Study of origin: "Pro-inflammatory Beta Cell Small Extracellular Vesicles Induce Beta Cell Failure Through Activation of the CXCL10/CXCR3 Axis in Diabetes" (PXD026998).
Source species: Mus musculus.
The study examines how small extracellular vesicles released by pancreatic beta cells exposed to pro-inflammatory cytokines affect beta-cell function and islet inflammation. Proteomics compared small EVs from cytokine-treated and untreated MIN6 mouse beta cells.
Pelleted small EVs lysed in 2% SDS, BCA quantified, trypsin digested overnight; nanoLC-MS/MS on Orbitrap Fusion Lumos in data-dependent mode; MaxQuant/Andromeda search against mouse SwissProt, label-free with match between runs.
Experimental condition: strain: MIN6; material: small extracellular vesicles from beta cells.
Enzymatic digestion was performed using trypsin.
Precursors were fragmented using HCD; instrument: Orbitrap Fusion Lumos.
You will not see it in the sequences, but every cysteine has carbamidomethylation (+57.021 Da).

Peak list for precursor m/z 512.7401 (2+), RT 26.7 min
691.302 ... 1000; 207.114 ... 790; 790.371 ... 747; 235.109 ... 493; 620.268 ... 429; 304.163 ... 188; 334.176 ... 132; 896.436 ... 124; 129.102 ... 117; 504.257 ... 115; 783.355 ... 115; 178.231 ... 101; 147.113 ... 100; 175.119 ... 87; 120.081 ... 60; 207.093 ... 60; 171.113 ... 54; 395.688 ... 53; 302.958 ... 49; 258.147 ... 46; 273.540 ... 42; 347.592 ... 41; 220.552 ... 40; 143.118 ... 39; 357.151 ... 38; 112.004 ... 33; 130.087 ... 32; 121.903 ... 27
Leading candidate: SFVASNDER, very high, 99%
Formula: C42H65N13O17
Matched intensity: 80%
Backbone bonds with an ion: 5 of 8
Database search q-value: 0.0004
From protein: Plexin-B2 (Plxnb2, B2RXS4)
Position in protein: 142-150
Species: Mus musculus
Observed mass: 1023.466 Da
Residues the ladder does not order: S1-F2, S5-D7
Peak identities: 691.302 (y6), 207.114 (a2), 790.371 (y7), 235.109 (b2), 620.268 (y5), 304.163 (y2), 334.176 (b3), 175.119 (y1), 120.081 (immonium F), 171.113 (internal-VA), 395.688 (y7²⁺), 258.147 (internal-VAS), 143.118 (internal-VA-CO)